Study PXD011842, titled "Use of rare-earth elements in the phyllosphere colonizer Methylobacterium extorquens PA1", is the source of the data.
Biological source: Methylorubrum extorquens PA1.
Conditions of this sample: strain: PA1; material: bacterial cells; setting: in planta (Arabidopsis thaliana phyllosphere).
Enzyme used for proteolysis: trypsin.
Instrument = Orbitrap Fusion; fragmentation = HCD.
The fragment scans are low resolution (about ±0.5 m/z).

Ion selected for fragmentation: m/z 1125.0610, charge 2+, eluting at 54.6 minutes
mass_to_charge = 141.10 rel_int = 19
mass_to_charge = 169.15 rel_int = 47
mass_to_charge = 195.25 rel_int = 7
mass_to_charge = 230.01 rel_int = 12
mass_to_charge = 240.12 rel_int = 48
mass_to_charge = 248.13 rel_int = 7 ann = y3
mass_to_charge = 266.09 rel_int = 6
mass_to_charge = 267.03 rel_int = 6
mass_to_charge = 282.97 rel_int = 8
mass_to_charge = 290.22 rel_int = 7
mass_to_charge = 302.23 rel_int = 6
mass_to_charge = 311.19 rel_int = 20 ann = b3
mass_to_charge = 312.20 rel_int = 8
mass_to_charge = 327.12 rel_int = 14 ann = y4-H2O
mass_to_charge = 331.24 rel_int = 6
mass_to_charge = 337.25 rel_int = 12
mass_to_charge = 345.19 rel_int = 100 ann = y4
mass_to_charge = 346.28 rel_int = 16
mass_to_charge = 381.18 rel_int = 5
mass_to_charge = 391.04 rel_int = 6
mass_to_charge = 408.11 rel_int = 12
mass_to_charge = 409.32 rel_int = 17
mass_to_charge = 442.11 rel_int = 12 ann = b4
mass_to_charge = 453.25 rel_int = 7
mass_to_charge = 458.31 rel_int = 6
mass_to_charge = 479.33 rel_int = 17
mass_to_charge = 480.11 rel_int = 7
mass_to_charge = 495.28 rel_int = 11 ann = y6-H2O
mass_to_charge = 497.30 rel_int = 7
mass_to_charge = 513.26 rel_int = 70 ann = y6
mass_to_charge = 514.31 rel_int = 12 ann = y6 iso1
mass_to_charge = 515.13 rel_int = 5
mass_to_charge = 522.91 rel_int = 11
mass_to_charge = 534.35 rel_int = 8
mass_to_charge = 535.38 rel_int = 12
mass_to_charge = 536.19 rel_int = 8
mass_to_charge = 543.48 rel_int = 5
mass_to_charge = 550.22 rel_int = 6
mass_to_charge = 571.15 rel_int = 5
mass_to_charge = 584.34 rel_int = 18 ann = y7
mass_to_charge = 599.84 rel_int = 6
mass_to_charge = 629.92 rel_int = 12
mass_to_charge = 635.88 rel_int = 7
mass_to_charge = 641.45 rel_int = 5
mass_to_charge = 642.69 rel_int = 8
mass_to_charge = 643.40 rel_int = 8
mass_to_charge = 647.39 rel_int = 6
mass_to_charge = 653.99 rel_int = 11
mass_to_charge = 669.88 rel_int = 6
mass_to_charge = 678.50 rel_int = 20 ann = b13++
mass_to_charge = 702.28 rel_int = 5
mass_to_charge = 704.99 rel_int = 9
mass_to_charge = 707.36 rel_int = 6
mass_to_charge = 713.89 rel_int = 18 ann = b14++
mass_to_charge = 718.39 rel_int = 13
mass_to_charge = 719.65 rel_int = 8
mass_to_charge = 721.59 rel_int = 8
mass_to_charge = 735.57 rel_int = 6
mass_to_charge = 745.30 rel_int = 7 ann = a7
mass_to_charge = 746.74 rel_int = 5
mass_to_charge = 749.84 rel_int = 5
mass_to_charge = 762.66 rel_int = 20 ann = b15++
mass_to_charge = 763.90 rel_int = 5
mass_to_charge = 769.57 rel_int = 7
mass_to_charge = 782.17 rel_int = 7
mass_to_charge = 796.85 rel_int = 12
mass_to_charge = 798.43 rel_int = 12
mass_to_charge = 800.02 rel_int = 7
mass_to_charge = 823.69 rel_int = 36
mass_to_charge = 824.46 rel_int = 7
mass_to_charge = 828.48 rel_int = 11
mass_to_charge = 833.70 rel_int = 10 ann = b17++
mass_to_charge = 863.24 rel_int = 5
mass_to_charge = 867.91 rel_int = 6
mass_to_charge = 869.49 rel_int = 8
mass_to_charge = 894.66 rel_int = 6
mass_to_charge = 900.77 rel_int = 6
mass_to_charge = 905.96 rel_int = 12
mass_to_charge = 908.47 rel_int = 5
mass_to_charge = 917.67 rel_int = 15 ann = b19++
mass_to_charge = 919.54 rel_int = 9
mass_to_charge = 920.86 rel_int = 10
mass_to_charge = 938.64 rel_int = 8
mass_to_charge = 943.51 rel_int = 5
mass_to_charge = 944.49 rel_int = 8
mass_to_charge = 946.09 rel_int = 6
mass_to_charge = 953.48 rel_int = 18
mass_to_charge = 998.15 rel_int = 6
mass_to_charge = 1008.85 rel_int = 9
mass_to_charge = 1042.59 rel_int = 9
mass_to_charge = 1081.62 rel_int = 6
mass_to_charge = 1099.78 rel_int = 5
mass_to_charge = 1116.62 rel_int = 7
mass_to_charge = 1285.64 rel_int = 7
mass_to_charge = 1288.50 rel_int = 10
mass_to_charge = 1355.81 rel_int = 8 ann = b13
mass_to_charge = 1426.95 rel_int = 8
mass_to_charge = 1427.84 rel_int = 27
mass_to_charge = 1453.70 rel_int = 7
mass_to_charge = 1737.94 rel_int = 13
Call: RPGMPSFSQQPAAAPAAAPAPAAS (prob. 0.99)
Modified residues: none; Elemental formula: C98H153N29O30S; Calculated monoisotopic mass: 2248.1059 Da; Precursor error: +0.7 ppm; Intensity explained: 31%; Bond coverage: 10 of 23; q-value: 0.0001; From protein: Small ribosomal subunit protein bS21 (rpsU, A0A2N9ALY4); Residues: 85-108; Neutral mass: 2248.107 Da; Residues whose order the peaks leave open: R1-G3, P5-A13, A22-S24